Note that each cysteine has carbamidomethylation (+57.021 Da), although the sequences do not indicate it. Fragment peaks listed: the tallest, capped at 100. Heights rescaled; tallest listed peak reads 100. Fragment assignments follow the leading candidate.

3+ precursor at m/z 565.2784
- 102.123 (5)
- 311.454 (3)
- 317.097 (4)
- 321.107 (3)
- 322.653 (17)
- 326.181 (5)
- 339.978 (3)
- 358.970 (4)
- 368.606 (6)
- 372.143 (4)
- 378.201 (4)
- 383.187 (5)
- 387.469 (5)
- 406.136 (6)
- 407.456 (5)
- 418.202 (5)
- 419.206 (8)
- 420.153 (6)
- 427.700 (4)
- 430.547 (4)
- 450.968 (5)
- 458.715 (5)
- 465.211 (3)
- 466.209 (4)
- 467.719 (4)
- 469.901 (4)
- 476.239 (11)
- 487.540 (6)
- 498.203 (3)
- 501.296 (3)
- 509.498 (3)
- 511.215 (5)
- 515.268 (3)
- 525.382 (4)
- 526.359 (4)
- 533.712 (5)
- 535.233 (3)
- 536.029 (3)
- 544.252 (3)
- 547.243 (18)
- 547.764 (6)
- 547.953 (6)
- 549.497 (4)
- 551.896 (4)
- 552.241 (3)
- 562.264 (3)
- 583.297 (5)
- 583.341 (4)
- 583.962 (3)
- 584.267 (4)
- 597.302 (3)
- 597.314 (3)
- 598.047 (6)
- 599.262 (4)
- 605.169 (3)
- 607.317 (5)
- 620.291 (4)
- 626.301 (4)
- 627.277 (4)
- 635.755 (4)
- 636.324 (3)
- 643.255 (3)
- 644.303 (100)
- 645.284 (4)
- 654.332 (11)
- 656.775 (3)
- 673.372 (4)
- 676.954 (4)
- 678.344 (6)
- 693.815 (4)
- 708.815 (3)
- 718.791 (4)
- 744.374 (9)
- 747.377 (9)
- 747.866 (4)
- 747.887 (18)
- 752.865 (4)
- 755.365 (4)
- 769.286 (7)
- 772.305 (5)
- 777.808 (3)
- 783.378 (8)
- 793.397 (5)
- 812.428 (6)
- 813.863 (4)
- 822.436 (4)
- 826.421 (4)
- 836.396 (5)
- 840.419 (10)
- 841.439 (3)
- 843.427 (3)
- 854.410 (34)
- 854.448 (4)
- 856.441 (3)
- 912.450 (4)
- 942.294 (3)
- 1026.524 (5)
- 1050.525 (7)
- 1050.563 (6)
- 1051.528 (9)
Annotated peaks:
- 418.20: y4+
- 547.24: y5+ +E
- 644.30: y6+ +P
- 322.65: y6++
- 840.42: y8+ +PV
- 597.30: y13++
- 747.38: y16++ +GSR
- 783.38: b9+
- 854.41: b10+ +A
- 476.24: b11++ +P
- 1050.53: b12+ +V
- 626.30: y6-H2O+
- 627.28: y6-NH3+
- 383.19: b9-H2O++
- 836.40: b10-H2O+
- 467.72: b11-NH3++
- 1051.53: b12+ 13C
Peptide call: AEGSRPGGAAPVPEEGGR [0.90]
Elemental formula: C69H112N24O26; Theoretical neutral mass: 1692.8180 Da; Intensity explained: 40%; Residues whose order the peaks leave open: A1-E2, G3-R5, P6-A9, E15-R18

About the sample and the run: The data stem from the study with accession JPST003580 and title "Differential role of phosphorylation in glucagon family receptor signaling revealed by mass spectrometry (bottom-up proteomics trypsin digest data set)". The sample derives from Homo sapiens. Sample conditions: strain: FreeStyle 293-F; material: cells; treatment: biotinylated GCGR antagonist; dose: 1 µM; time: 10 min. The digesting enzyme was trypsin.